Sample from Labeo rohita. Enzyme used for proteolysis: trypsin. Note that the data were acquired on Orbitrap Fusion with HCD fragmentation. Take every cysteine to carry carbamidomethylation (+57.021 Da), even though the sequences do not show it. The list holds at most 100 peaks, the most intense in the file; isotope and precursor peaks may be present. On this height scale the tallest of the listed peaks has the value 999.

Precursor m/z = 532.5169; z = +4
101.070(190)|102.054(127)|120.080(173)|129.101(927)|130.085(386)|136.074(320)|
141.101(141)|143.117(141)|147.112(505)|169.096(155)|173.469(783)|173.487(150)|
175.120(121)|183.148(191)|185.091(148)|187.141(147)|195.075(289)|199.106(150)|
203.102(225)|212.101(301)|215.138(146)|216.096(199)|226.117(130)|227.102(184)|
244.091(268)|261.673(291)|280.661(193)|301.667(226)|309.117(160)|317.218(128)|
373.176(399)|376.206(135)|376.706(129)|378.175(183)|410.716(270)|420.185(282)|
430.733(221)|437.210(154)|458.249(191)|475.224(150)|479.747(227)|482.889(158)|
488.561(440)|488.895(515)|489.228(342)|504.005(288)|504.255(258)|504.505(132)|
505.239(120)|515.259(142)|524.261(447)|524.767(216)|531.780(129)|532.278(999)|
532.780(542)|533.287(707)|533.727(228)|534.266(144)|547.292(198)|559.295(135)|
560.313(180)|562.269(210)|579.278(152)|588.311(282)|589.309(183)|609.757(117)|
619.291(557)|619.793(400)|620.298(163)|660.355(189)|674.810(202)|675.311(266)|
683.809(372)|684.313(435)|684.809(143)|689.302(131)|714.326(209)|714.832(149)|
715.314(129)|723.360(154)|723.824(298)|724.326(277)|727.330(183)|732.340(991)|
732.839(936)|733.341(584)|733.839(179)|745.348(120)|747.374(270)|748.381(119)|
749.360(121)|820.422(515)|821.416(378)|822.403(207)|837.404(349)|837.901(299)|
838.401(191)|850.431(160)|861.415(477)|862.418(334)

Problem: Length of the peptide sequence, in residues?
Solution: Length: 18 residues.

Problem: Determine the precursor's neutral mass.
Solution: Neutral mass = 4 × (m/z − 1.00728) = 2126.038 Da.

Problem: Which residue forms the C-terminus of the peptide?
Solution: K, lysine.

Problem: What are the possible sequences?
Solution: {"NPNKPLPENNEEYRDAVK": "very strong, 99%"}

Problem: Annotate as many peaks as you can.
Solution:
147.11,y1+
317.22,y3+
376.21,y6++
562.27,y9++
619.29,y10++
683.81,y11++
732.34,y12++
488.56,y12+++
837.40,y14++
504.01,y17++++
212.10,b2+
129.10,y1-H2O+
130.09,y1-NH3+
674.81,y11-H2O++
723.82,y12-NH3++
195.08,b2-NH3+
309.12,b3-NH3+
437.21,b4-NH3+
534.27,b5-NH3+
102.05,imm. E
136.07,imm. Y
376.71,y6++ 13C
488.90,y12+++ 13C
489.23,y12+++ 13C2
504.26,y17++++ 13C
504.51,y17++++ 13C2
619.79,y10++ 13C
620.30,y10++ 13C2
675.31,y11-H2O++ 13C
684.31,y11++ 13C
684.81,y11++ 13C2
724.33,y12-NH3++ 13C
732.84,y12++ 13C
733.34,y12++ 13C2
733.84,y12++ 13C3
837.90,y14++ 13C
838.40,y14++ 13C2